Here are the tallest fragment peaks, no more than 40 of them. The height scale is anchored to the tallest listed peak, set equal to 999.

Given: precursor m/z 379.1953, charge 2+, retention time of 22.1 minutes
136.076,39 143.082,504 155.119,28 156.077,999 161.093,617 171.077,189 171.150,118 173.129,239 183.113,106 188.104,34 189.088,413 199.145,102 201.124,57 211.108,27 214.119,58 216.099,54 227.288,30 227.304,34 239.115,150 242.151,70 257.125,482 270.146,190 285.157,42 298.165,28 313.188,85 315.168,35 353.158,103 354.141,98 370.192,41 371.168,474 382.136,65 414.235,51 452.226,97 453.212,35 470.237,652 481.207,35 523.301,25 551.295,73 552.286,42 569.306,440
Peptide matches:
#1 STVVNTH | 99%
Precursor error: -0.8 ppm
Intensity explained: 87%
Bonds covered: 5 of 6
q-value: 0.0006
Measured neutral mass: 756.376 Da
Peptide ends: one end was not made by the enzyme
Residues whose order the peaks leave open: S1-T2
Fragment matches: y1 at 156.08 | y4 at 470.24 | a2 at 161.09 | y2 at 257.13 | y3 at 371.17 | y5 at 569.31 | b2 at 189.09 | internal-TV-CO at 173.13 | b3-H2O at 270.15 | b2-H2O at 171.08 | y2-H2O at 239.12 | internal-VV-CO at 171.15 | internal-TV-H2O at 183.11 | y3-H2O at 353.16 | internal-VV at 199.15 | y3-NH3 at 354.14 | y4-H2O at 452.23 | internal-VVN at 313.19 | y5-H2O at 551.30 | internal-VN at 214.12 | internal-TV at 201.12 | internal-NT at 216.10 | internal-TVVN at 414.24 | y5++ at 285.16 | precursor-H2O++ at 370.19 | y4-NH3 at 453.21 | internal-VNT at 315.17 | internal-NT-CO at 188.10

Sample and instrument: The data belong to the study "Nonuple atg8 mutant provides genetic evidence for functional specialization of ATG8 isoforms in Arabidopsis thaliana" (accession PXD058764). The sample comes from Arabidopsis thaliana. The sample: strain: Col-0; material: seedlings, 7-day-old; extract: streptavidin pull-down of biotinylated proteins, on-bead trypsin digest. Proteins were digested with trypsin. Acquisition details: instrument Orbitrap Exploris 480, fragmentation HCD.